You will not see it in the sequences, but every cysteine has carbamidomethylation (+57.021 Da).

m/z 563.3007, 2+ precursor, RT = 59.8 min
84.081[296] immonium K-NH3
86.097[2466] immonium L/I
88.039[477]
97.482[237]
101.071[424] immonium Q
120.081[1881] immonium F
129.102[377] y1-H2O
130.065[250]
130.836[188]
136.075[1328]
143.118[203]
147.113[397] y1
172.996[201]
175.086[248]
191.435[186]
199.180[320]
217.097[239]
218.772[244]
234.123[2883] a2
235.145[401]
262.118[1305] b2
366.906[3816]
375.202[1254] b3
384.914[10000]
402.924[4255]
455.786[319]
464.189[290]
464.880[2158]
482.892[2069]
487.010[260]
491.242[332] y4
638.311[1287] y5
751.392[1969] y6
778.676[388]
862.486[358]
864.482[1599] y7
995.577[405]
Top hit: NFLIFQSEK
Confidence in the match: 0.99
Theoretical neutral mass: 1124.5866 Da
Error: +0.2 ppm
Explained intensity: 36%
Cleavages seen: 5 of 8
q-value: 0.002
Taxon: Paramecium tetraurelia
Precursor neutral mass: 1124.587 Da

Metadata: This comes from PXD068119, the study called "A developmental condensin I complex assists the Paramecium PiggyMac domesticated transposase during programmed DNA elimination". Sample source (organism): Paramecium tetraurelia. Digested with trypsin. What were the spectra measured on? timsTOF Pro 2.